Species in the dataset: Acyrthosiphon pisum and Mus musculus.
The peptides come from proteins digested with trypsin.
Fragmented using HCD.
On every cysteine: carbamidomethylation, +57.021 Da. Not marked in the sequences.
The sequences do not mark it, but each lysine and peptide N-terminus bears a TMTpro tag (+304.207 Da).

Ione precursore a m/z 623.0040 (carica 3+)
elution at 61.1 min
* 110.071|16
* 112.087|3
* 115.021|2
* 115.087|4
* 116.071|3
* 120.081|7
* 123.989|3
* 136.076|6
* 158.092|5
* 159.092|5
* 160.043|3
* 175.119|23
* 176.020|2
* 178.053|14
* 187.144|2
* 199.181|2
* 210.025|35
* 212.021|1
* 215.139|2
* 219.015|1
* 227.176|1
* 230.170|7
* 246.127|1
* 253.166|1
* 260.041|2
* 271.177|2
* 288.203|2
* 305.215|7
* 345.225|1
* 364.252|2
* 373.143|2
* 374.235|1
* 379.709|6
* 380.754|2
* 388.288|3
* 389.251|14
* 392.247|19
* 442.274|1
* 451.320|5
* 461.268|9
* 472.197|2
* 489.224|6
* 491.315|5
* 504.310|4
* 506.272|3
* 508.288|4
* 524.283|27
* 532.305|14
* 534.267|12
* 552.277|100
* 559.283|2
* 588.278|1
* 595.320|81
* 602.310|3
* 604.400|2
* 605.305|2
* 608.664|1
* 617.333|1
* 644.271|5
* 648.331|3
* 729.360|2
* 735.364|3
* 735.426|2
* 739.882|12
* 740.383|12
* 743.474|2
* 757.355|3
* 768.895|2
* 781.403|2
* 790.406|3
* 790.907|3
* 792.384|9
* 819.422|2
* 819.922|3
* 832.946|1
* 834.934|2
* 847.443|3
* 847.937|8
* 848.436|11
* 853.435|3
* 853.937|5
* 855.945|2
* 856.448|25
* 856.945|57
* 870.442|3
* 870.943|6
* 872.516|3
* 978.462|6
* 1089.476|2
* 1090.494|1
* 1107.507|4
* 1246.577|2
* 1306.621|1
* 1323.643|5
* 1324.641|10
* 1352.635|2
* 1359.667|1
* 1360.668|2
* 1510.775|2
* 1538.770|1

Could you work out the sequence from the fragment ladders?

In neutral form, the 3+ precursor at m/z 623.0040 has a mass of 1865.990 Da.

Reading from the C-terminal end, the y series starts at water plus a proton (19.018):
y1 175.119: +156.101 = R
y2 288.203: +113.084 = L/I
y3 389.251: +101.048 = T
y ion 648.331: +259.080 = a gap (could be C(+57.02) + V, or M + Q, in either order)
y ion 735.364: +87.033 = S
y ion 792.384: +57.020 = G
y ion 978.462: +186.078 = W
y ion 1107.507: +129.045 = E
End of the y ladder to MH+: 759.49 = a stretch of undetermined residues

b-ion ladder, read starting at the N-terminus, from a single proton (1.007):
b1 392.247: +391.240 = S with the terminal +304.21
b2 491.315: +99.068 = V
b3 604.400: +113.085 = L/I

Across the two ladders, b 604.400 to the complement of y 1107.507: 156.10 = R

What the steps support is SVLREWGS{259.080}TLR; they leave the rest open. L = Leu or Ile.

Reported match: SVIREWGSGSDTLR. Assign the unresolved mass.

- GSD: calculated 259.080, observed 259.080
Peptide mass: 1865.992 Da (calculated).

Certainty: confident, 99%
Peaks accounted for: {"112.09": "immonium R-NH3", "158.09": "y1-NH3", "159.09": "immonium W", "175.12": "y1", "271.18": "y2-NH3", "288.20": "y2", "305.22": "tag ion", "364.25": "a1", "380.75": "b4(2+)", "389.25": "y3", "392.25": "b1", "491.32": "b2", "604.40": "b3", "617.33": "parent-NH3(3+)", "648.33": "y6", "735.36": "y7", "739.88": "b11(2+)", "740.38": "b11(2+) isotope", "743.47": "b4-NH3", "781.40": "b12-H2O(2+)", "790.41": "b12(2+)", "790.91": "b12(2+) isotope", "792.38": "y8", "872.52": "b5-NH3", "978.46": "y9", "1107.51": "y10", "1246.58": "y11-NH3", "1359.67": "y12-NH3", "1360.67": "y12-NH3 isotope"}